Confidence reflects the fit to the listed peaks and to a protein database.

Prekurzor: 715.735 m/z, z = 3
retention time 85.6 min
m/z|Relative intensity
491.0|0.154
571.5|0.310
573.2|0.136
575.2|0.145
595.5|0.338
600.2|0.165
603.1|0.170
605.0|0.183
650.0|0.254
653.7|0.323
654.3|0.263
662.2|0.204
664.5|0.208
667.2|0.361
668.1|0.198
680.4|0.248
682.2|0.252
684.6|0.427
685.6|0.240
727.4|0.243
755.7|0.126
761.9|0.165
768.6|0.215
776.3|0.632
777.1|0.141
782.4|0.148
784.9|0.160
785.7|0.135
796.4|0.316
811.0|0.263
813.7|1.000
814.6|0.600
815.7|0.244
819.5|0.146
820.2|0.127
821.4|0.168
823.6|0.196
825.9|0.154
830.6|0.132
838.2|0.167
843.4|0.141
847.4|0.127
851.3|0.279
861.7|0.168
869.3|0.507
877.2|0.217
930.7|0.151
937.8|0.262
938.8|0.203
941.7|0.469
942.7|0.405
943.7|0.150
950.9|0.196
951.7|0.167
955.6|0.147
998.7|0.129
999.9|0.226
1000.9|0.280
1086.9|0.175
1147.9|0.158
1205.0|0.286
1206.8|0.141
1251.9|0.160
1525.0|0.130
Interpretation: RLEATLEKGPLNIDSVYVK (secure, 99%)
PTMs: none | Theoretical neutral mass: 2144.1841 Da | Intensity explained: 43% | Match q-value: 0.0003 | From protein: Large ribosomal subunit protein uL1 (rpl1, P41199) | Location: 183-201 | Taxon: Haloferax volcanii | Observed mass: 2144.183 Da
What each peak is:
- 491.0: b9-H2O 2+
- 571.5: b5
- 595.5: y5
- 603.1: y11 2+
- 605.0: b11 2+
- 662.2: b12 2+
- 667.2: y12 2+
- 684.6: b6
- 685.6: b6 13C
- 776.3: b14 2+
- 813.7: b7
- 814.6: b7 13C
- 823.6: y7
- 869.3: b16 2+
- 937.8: y8
- 941.7: b8
- 950.9: b17 2+
- 998.7: b9
- 1147.9: y10

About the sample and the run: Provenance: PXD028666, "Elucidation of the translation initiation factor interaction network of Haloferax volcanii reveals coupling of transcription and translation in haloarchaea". The sample under study is from Haloferax volcanii. Experimental condition: material: cytoplasmic extract, nickel affinity eluate; extract: His6-tag co-affinity isolation, tryptic digest. The proteins had been digested by trypsin. Data were collected with CID fragmentation on LTQ Orbitrap Velos. The fragment scans are low resolution (about ±0.5 m/z).